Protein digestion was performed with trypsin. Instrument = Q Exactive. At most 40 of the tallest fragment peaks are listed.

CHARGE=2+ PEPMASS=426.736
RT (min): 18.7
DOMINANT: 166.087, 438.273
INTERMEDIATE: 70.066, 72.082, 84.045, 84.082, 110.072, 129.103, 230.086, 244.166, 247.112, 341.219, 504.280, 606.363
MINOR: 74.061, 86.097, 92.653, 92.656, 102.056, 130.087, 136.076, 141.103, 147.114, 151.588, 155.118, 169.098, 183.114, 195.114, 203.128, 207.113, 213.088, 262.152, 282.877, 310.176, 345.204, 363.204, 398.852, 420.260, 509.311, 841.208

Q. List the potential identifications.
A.
  VM(ox)PAPPPK - very strong, 99%

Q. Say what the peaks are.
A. 70.066 Imm-P, 72.082 Imm-V, 84.082 Imm-K-NH3, 129.103 y1-H2O, 130.087 y1-NH3, 141.103 int. PA-CO, 147.114 y1, 169.098 int. PA, 183.114 b2-CH4SO, 195.114 int. PP, 244.166 y2, 247.112 b2, 341.219 y3, 363.204 int. PAPP, 420.260 y4-H2O, 438.273 y4, 509.311 y5, 606.363 y6

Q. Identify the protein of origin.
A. Eukaryotic translation initiation factor 4B (EIF4B, A0A671XHA2), residues 498 to 505.

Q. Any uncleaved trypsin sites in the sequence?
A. No missed cleavages.

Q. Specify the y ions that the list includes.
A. y1, y2, y3, y4, y5 and y6.

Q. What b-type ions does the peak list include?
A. b2.